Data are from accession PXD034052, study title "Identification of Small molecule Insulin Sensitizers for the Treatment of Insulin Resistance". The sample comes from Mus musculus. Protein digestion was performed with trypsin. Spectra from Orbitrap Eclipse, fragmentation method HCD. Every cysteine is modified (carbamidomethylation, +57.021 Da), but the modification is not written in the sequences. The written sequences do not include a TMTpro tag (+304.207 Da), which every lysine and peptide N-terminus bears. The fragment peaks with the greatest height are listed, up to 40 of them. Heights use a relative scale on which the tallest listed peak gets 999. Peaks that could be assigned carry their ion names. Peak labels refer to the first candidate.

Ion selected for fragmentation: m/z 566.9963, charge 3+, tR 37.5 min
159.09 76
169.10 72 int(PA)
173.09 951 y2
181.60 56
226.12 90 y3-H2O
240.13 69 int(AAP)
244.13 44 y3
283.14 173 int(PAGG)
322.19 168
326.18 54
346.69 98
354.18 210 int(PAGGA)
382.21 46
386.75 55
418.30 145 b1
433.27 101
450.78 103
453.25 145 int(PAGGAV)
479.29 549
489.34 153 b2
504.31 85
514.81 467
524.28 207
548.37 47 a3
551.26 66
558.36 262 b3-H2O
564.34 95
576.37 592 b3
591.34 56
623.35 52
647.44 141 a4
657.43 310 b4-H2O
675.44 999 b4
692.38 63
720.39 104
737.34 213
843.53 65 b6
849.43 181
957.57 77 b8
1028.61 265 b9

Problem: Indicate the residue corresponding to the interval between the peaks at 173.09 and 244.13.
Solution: Between the peaks lies a gap of 71.04, matching alanine (A), for which the residue mass is 71.04.

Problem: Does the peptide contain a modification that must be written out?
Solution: Modifications to report: none.

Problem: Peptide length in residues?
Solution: The peptide has 17 residues.

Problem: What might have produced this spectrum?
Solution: LASVPAGGAVAVSAAPG, probability 99%

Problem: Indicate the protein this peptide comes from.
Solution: Large ribosomal subunit protein P2 (Rplp2, P99027), residues 62 to 78; it is shared, with other genes numbering 1.

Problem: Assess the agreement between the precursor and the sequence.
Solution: Calculation gives m/z 566.9952, hence an error of +2.0 ppm.

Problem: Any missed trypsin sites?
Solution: Missed sites: 0.